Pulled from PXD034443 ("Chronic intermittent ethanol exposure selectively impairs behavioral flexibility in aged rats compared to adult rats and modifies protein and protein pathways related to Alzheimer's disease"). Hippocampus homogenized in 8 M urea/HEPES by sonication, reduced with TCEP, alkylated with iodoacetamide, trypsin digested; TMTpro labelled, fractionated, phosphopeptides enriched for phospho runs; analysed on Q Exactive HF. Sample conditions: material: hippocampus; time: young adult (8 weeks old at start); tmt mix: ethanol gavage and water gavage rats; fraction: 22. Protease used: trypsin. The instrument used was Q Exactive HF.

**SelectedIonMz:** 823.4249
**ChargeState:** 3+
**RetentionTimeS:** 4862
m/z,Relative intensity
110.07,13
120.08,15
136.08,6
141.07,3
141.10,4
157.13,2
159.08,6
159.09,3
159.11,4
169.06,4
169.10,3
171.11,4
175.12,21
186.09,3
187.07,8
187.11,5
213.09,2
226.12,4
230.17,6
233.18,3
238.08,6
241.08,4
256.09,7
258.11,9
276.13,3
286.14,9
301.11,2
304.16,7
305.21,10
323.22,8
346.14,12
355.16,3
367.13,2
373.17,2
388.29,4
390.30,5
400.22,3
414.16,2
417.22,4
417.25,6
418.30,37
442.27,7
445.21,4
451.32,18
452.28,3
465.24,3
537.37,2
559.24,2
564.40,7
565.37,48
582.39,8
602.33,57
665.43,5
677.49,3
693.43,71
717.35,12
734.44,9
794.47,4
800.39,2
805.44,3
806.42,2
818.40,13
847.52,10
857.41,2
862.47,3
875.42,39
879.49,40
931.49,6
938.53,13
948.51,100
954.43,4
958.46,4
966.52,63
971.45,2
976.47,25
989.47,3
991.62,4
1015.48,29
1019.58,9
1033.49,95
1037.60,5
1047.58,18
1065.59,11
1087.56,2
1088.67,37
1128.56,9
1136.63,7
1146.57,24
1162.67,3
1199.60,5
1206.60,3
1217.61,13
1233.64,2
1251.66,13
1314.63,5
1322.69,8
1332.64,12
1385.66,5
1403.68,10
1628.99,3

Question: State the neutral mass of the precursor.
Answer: 2467.253 Da. Working: subtract the proton mass 1.00728 from the m/z, then multiply by 3.

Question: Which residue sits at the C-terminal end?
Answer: Arginine [R].

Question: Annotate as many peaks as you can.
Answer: y1 +R (175.12), y2 +E (304.16), y3 +I (417.25), y5 +GQ (602.33), y6 +D (717.35), y7 +T (818.40), y8 +G (875.42), y9 +T (976.47), y10 +G (1033.49), y11 +L (1146.57), y12 +A (1217.61), y13 +D (1332.64), y14 +A (1403.68), b1 +[+304.2071]-L (418.30), b2 +F (565.37), b3 +Q (693.43), b5 +EG (879.49), b6 +S (966.52), b7 +V (1065.59), b8 +A (1136.63), b9 +D (1251.66), b10 +A (1322.69), y3-NH3 (400.22), y7-H2O (800.39), y8-H2O (857.41), y9-H2O (958.46), y10-H2O (1015.48), y11-H2O (1128.56), y12-H2O (1199.60), y13-H2O (1314.63), y14-H2O (1385.66), b4-NH3 (805.44), b5-NH3 (862.47), b6-H2O (948.51), b7-H2O (1047.58), b9-H2O (1233.64), a1 (390.30), a2 (537.37), a3 (665.43), a6 (938.53), a7 (1037.60), GT-H2O internal (141.07), GT internal (159.08), SV-CO internal (159.11), EG-H2O internal (169.06), SV-H2O internal (169.10), VA internal (171.11), GQ internal (186.09), EG internal (187.07), SV internal (187.11), QE internal (258.11), FQ internal (276.13), VAD internal (286.14), DGQ internal (301.11), EGSV internal (373.17), immonium F (120.08), intact tag (305.21)

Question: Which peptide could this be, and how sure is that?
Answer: [+304.2071]-LFQEGSVADALGTGTDGQIER
ID confidence: 99%
Lower-ranked matches: n/a

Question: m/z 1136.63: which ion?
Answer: The ion b8 gives the peak at m/z 1136.63; it corresponds to the first 8 residues (LFQEGSVA), charge 1+.

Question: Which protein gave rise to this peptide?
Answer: Interleukin-6 receptor subunit beta (Il6st, P40190), residues 867 to 887.

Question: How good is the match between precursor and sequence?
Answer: By calculation the m/z is 823.4245, which means an error of +0.5 ppm.

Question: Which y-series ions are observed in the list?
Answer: y1, y2, y3, y5, y6, y7, y8, y9, y10, y11, y12, y13 and y14.